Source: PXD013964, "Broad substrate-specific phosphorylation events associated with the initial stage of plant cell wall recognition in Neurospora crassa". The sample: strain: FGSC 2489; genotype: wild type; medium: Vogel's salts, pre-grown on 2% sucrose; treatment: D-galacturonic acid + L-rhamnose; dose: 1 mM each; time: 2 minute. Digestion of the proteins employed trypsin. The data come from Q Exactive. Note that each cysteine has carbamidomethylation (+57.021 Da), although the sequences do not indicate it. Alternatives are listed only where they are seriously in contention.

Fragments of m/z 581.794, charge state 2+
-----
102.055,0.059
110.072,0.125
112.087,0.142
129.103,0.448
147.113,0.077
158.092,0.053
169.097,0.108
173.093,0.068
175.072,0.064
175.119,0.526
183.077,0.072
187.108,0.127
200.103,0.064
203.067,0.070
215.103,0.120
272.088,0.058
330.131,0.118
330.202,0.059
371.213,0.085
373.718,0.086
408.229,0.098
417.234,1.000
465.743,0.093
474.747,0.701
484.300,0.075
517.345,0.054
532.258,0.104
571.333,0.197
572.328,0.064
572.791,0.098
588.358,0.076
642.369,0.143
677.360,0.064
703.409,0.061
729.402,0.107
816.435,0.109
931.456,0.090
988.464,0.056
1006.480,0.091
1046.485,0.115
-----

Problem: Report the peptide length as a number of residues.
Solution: 11 residues in total.

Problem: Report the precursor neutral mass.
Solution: The expression (m/z − 1.00728) × 2 evaluates to 1161.573 Da.

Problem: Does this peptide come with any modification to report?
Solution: The answer is no.

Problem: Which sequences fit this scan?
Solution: VDDSSASIGRR
Confidence in the match: firm

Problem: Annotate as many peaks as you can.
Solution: 417.234 y8^2, 474.747 y9^2, 175.119 y1, 571.333 y5-NH3, 642.369 y6-NH3, 112.087 imm. R-NH3, 187.108 a2, 215.103 b2, 330.131 b3, 1046.485 y10-NH3, 816.435 y8-NH3, 729.402 y7-NH3, 532.258 y10^2, 408.229 y8-H2O^2, 572.791 precursor-H2O^2, 465.743 y9-H2O^2, 931.456 y9-NH3, 373.718 y7^2, 371.213 y3-NH3, 588.358 y5, 484.300 y4-NH3, 203.067 internal-DS, 175.072 internal-SS, 330.202 y6^2, 988.464 b10, 158.092 y1-NH3

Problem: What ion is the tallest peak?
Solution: The signal at m/z 417.234 is annotated y8^2: the last 8 residues (SSASIGRR), charge 2+.

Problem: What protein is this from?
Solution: glycine--tRNA ligase (NCU00405, Q7RYQ5), residues 643 to 653.

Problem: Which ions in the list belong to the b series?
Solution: b2, b3 and b10.

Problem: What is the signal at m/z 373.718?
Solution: Ion: y7^2. m/z: 373.718. Corresponds to the last 7 residues (SASIGRR), charge 2+.